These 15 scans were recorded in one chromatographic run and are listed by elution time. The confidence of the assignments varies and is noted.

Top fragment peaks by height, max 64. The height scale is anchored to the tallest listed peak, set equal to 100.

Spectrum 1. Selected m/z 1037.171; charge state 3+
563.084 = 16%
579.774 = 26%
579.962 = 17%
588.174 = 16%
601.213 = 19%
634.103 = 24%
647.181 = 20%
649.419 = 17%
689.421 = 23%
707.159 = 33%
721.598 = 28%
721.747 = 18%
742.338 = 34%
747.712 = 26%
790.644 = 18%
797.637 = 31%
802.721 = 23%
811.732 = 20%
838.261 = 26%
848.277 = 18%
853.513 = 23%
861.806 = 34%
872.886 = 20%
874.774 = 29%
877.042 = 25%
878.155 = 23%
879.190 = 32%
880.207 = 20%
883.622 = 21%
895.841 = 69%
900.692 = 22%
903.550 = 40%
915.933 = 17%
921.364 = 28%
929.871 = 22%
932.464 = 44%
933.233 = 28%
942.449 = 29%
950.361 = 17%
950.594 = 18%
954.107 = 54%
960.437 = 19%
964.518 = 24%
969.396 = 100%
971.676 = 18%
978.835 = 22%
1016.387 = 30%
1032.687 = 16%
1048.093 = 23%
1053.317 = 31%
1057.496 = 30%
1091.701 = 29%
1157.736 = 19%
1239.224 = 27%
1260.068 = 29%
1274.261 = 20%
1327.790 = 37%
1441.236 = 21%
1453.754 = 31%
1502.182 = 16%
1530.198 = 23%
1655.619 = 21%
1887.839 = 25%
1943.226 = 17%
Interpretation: not identified
Measured neutral mass: 3108.491 Da

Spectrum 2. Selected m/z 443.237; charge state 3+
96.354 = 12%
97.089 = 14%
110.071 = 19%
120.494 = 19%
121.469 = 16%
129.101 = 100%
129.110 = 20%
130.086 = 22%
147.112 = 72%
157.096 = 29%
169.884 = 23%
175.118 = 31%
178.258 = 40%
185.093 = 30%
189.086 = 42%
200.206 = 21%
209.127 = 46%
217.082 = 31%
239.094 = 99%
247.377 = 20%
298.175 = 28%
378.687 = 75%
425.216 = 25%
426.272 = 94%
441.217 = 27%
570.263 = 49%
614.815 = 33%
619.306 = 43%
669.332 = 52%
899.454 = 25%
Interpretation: not identified
Measured neutral mass: 1326.689 Da

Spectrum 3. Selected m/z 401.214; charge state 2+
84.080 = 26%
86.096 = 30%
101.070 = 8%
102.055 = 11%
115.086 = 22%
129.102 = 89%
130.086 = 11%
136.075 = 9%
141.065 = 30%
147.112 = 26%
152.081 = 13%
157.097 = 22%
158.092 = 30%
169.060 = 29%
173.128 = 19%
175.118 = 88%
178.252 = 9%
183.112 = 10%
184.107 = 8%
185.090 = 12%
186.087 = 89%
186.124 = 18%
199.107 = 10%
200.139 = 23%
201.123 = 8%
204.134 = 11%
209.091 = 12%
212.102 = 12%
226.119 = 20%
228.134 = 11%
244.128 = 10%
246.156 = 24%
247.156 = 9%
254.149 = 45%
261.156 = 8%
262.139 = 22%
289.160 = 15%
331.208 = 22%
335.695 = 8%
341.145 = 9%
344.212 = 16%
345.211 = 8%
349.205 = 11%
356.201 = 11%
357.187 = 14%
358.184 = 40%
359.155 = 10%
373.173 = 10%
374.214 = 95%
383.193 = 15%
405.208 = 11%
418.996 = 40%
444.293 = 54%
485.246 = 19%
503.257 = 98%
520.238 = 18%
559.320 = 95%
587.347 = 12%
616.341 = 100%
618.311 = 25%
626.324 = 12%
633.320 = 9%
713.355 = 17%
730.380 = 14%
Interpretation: ANLEQAR (prob. 98%)
Modified residues: none; Calculated monoisotopic mass: 800.4141 Da; Measured neutral mass: 800.413 Da; Order not fixed by the main ion series: none
Marked peaks: 616.341 [y5] | 503.257 [y4] | 374.214 [y3] | 186.087 [b2] | 175.118 [y1] | 86.096 [imm. L/I] | 158.092 [a2] | 169.060 [b2-NH3] | 246.156 [y2] | 485.246 [y4-H2O] | 713.355 [y6-NH3] | 357.187 [y3-NH3] | 730.380 [y6] | 356.201 [y3-H2O] | 102.055 [imm. E] | 101.070 [imm. Q]

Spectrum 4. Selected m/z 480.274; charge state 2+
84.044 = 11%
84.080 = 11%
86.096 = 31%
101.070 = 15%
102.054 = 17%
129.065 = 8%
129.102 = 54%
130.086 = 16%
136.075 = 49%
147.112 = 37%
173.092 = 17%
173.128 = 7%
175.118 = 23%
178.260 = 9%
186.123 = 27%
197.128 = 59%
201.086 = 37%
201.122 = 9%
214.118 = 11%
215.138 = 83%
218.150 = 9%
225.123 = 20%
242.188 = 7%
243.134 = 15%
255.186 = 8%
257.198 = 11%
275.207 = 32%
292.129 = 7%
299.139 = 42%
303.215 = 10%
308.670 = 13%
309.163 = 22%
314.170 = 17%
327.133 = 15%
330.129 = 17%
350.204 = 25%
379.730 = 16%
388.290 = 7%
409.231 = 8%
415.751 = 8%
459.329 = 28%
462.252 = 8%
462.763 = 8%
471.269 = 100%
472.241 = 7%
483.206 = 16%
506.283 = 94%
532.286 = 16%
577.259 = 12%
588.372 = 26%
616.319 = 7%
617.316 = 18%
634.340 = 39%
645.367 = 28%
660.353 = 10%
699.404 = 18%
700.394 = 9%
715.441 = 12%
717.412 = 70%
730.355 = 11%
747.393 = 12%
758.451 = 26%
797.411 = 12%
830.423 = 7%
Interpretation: EIEEAIKK (prob. 99%)
Modified residues: none; Calculated monoisotopic mass: 958.5335 Da; Measured neutral mass: 958.533 Da; Order not fixed by the main ion series: none
Marked peaks: 471.269 [parent-H2O(2+)] | 215.138 [a2] | 717.412 [y6] | 129.102 [y1-H2O] | 147.112 [y1] | 275.207 [y2] | 86.096 [imm. L/I] | 459.329 [y4] | 588.372 [y5] | 350.204 [y6-H2O(2+)] | 225.123 [b2-H2O] | 699.404 [y6-H2O] | 102.054 [a1] | 330.129 [internal EEA] | 314.170 [internal EAI] | 130.086 [y1-NH3] | 483.206 [b4-H2O] | 243.134 [b2] | 257.198 [y2-H2O] | 84.080 [imm. K-NH3] | 84.044 [imm. E-H2O] | 700.394 [y6-NH3] | 415.751 [y7(2+)] | 388.290 [y3]

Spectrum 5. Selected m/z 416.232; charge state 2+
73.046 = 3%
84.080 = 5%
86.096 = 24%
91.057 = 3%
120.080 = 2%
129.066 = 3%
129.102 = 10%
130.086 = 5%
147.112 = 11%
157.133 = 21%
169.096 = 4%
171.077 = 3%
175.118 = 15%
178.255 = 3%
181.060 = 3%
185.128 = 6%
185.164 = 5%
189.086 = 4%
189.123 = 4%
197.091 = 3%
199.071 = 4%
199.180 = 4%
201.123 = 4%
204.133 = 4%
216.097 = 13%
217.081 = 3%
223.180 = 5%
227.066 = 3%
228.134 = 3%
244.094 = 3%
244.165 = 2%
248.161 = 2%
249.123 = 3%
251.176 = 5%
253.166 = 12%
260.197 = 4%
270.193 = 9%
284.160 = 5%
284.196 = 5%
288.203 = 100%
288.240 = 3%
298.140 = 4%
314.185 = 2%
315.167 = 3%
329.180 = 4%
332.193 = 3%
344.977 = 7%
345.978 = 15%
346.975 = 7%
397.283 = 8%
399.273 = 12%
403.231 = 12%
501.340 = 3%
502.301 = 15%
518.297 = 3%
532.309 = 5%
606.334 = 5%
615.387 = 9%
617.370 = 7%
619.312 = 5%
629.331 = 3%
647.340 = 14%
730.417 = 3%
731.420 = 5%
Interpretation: ALDSLQGK (prob. 75%)
Measured neutral mass: 830.449 Da
Marked peaks: 86.096 [imm. L/I] | 157.133 [a2] | 647.340 [y6] | 147.112 [y1] | 129.102 [y1-H2O] | 185.128 [b2] | 532.309 [y5] | 130.086 [y1-NH3] | 84.080 [imm. K-NH3] | 204.133 [y2] | 329.180 [internal SLQ] | 332.193 [y3] | 315.167 [y3-NH3] | 629.331 [y6-H2O] | 314.185 [y3-H2O]

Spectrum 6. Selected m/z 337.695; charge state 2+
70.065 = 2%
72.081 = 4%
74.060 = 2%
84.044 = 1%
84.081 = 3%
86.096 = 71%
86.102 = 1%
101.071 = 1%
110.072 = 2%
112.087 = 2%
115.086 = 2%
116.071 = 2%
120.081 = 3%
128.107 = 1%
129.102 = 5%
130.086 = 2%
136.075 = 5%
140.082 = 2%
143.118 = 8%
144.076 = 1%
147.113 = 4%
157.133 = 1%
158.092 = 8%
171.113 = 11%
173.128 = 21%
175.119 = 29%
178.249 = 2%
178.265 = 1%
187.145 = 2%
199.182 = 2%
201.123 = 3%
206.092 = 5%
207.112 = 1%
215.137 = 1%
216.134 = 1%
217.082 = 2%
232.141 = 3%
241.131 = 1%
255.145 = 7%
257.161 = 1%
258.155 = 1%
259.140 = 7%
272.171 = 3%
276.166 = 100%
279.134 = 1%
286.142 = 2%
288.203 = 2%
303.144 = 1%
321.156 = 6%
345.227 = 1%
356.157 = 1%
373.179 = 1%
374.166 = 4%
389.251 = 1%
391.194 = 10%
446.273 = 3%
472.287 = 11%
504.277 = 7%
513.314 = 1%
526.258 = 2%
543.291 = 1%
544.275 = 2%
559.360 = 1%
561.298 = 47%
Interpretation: IGGVNSK (prob. 40%)
Measured neutral mass: 673.375 Da
Marked peaks: 86.096 [imm. L/I] | 561.298 [y6] | 171.113 [b2] | 143.118 [a2] | 504.277 [y5] | 129.102 [y1-H2O] | 72.081 [imm. V] | 147.113 [y1] | 84.081 [imm. K-NH3] | 544.275 [y6-NH3] | 130.086 [y1-NH3] | 543.291 [y6-H2O] | 216.134 [y2-H2O]

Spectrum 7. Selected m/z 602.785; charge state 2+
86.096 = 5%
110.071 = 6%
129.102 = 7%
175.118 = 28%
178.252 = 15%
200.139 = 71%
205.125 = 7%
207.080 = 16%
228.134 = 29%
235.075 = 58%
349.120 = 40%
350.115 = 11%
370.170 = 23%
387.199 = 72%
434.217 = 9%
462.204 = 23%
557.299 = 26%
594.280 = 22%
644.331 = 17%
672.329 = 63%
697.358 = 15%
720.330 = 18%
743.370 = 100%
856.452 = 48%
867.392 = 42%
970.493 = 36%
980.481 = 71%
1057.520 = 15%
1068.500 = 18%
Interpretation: unidentified
Measured neutral mass: 1203.555 Da

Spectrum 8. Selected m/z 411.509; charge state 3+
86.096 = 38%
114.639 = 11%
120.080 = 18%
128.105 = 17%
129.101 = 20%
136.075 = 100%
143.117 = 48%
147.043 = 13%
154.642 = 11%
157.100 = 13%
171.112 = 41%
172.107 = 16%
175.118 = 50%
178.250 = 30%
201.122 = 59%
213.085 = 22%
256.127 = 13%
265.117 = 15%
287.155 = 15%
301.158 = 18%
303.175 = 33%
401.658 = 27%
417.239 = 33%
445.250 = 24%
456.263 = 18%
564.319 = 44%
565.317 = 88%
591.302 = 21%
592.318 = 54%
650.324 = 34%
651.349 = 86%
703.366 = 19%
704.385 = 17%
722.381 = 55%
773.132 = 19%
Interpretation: no reliable match
Measured neutral mass: 1231.505 Da

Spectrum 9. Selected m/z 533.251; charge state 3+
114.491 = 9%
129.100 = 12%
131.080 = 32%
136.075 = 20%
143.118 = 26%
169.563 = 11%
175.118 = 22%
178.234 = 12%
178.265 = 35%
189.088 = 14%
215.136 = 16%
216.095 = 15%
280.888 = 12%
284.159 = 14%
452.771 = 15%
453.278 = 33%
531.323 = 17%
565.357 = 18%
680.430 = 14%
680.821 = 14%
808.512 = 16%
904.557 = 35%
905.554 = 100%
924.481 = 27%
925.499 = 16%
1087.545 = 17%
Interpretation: unknown
Measured neutral mass: 1596.731 Da

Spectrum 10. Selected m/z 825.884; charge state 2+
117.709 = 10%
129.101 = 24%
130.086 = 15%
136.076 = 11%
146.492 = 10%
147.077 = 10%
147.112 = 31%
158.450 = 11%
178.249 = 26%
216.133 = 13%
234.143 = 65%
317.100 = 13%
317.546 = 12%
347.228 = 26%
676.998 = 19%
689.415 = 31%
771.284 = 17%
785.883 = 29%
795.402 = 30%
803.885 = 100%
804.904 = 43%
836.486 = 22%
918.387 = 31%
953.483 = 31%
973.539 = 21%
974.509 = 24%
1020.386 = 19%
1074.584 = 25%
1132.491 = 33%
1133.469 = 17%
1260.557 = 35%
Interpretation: unknown
Measured neutral mass: 1649.753 Da

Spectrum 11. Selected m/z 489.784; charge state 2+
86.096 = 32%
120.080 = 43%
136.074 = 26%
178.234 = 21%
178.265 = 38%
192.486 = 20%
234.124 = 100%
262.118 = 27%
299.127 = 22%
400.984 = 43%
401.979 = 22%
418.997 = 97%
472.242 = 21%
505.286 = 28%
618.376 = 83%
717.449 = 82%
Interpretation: NFVLGTLSK (prob. 40%)
Measured neutral mass: 977.553 Da
Marked peaks: 234.124 [a2] | 618.376 [y6] | 717.449 [y7] | 120.080 [imm. F] | 86.096 [imm. L/I] | 262.118 [b2]

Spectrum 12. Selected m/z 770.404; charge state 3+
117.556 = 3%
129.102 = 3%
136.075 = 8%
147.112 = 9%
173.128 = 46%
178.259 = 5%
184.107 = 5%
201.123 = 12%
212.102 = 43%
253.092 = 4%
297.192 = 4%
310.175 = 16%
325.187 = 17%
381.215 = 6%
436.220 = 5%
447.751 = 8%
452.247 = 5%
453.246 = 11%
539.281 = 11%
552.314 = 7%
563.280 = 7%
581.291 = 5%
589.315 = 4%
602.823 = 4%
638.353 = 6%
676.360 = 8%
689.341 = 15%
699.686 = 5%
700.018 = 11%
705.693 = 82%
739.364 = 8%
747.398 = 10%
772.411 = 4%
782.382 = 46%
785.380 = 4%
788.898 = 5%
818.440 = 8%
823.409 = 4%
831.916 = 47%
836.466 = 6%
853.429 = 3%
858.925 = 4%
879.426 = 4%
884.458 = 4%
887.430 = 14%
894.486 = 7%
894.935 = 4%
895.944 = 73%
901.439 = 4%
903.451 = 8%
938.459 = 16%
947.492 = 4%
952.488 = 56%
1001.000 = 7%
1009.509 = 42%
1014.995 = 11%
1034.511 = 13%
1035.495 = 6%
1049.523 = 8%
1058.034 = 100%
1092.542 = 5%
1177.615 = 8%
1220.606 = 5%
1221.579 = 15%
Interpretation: no reliable match
Measured neutral mass: 2308.190 Da

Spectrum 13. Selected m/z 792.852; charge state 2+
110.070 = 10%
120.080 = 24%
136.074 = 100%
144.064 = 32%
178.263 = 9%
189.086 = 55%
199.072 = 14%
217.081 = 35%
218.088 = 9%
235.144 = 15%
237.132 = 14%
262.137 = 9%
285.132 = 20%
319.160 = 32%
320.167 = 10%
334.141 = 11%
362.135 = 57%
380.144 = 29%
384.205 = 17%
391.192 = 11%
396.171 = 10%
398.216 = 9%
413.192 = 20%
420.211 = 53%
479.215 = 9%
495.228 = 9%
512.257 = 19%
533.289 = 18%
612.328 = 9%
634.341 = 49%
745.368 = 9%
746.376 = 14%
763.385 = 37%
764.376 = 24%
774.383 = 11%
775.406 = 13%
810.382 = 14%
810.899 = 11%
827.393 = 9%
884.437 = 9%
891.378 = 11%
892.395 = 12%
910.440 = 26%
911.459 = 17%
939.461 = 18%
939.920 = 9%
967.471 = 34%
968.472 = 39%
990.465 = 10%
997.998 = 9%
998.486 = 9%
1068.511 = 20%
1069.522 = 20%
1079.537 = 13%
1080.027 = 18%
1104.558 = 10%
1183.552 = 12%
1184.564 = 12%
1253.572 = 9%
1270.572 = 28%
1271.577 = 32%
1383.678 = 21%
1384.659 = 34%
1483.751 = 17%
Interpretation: unknown
Measured neutral mass: 1583.689 Da
Some peaks fit a peptide that may have been co-isolated: DTYVQFHVLSDTGFETLTGDK (3+, m/z 791.71): 217.081 [b2] | 319.160 [y3] | 380.144 [b3] | 420.211 [y4] | 479.215 [b4] | 533.289 [y5] | 634.341 [y6] | 763.385 [y7] | 967.471 [y9] | 990.465 [b8] | 1183.552 [y11] | 1270.572 [y12]

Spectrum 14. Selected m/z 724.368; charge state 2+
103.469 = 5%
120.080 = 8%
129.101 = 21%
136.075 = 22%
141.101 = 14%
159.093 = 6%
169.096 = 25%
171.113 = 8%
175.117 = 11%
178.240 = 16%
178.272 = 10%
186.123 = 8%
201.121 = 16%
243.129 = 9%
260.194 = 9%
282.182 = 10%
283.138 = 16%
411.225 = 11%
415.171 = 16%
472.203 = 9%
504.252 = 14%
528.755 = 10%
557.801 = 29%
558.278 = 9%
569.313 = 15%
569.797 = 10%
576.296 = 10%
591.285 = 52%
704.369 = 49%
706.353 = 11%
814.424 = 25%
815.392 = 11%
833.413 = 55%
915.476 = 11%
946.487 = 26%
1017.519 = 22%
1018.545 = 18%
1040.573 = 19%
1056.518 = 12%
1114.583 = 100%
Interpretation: no confident match
Measured neutral mass: 1446.721 Da

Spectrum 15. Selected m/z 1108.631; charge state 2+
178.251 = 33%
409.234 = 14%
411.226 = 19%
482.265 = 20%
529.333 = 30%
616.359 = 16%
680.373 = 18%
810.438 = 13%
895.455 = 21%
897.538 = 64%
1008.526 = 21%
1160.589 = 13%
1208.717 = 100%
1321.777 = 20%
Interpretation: no reliable match
Measured neutral mass: 2215.247 Da

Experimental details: Yeast (Saccharomyces cerevisiae) strains expressing HA-tagged Tom40 or a Tom40-18 variant were compared with a pdr5-deletion strain carrying the empty p426-ADH vector, four replicates each. The design likely probes proteins associated with the mitochondrial outer membrane translocase Tom40. Sample details: organism: Saccharomyces cerevisiae. enzyme=trypsin. Ions fragmented via HCD.